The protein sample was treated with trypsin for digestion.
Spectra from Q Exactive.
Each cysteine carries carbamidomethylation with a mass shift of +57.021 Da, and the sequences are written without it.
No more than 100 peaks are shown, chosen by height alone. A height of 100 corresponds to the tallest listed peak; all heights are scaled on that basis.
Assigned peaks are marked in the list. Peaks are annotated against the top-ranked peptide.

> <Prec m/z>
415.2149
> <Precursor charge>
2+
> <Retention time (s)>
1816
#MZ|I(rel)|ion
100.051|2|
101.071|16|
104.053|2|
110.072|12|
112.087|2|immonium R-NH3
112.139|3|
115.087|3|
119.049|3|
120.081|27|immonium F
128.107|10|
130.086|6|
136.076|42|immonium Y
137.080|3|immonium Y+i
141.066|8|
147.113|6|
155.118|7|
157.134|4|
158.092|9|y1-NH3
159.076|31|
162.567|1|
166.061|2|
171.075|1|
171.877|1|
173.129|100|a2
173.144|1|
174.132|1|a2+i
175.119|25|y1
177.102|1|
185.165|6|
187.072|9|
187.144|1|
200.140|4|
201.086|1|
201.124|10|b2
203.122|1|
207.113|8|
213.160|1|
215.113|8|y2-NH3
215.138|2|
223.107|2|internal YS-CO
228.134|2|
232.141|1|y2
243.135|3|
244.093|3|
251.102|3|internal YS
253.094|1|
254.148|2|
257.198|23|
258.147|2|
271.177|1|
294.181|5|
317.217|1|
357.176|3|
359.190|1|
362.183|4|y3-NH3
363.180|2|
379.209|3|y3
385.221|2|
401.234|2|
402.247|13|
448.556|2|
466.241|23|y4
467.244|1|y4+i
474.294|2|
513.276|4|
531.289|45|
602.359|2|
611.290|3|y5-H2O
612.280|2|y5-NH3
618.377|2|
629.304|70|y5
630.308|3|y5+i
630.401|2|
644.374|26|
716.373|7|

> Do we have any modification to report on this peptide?
No.

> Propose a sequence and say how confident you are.
TVYSFGR [0.99]

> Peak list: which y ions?
y1, y2, y3, y4 and y5.

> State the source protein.
Putative sulfonate/nitrate transport systemsubstrate-binding protein (TPE_0913, S6A889, Treponema pedis), residues 122 to 128.